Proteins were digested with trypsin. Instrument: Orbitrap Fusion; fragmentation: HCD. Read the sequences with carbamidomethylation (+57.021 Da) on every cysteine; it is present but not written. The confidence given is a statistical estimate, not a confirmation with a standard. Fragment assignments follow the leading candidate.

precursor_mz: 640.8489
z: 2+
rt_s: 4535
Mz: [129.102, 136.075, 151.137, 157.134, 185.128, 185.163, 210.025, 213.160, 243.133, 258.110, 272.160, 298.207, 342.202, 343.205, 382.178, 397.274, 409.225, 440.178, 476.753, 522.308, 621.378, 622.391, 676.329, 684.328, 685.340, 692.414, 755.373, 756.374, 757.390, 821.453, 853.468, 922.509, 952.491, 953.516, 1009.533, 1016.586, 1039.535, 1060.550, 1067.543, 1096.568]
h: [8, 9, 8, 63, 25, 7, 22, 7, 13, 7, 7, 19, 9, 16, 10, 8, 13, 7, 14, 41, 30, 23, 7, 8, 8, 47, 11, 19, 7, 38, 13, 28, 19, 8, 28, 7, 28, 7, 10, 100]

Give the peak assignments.
409.225,y3 +NNR[Label:13C(6)]
522.308,y4 +L
621.378,y5 +V
692.414,y6 +A
821.453,y7 +E
922.509,y8 +T
1009.533,y9 +S
1096.568,y10 +S
185.128,b2 +AI
272.160,b3 +S
157.134,a2
185.163,int VL-CO
213.160,int VL

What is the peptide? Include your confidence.
AISSTEAVLNNR[Label:13C(6)]
Conf.: very strong, 99%
Alternative assignments: none